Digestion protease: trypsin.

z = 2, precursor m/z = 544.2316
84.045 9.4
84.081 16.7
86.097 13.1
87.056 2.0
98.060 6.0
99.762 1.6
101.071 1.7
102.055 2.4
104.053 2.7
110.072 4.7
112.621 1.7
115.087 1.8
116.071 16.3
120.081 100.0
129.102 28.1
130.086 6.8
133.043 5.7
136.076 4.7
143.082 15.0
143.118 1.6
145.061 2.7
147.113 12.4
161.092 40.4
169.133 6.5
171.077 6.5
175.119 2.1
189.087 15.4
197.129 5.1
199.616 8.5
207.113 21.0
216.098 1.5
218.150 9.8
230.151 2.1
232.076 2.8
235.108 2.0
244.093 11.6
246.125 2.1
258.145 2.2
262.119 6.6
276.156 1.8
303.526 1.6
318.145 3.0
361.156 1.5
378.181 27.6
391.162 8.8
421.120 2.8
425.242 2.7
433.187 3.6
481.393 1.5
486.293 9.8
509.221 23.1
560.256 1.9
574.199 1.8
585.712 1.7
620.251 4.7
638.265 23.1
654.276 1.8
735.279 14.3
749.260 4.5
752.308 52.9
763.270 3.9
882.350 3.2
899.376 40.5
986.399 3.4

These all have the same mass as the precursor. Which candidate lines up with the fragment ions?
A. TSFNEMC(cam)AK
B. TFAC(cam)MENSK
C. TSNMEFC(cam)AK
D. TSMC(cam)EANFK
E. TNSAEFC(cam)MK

Which one? A, TSFNEMC(cam)AK.

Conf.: firm
Peak assignments: immonium E-H2O 84.045, immonium K-NH3 84.081, immonium N 87.056, immonium E 102.055, immonium M 104.053, immonium F 120.081, y1-H2O 129.102, y1-NH3 130.086, immonium C(cam) 133.043, y1 147.113, a2 161.092, b2-H2O 171.077, b2 189.087, int. SF-CO 207.113, int. NE-CO 216.098, y2 218.150, int. C(cam)A 232.076, int. SF 235.108, int. NE 244.093, int. FN 262.119, b3-H2O 318.145, y3-NH3 361.156, y3 378.181, int. FNE 391.162, int. EMC(cam) 421.120, y4 509.221, y5-H2O 620.251, y5 638.265, y6-NH3 735.279, y6 752.308, y7-NH3 882.350, y7 899.376, y8 986.399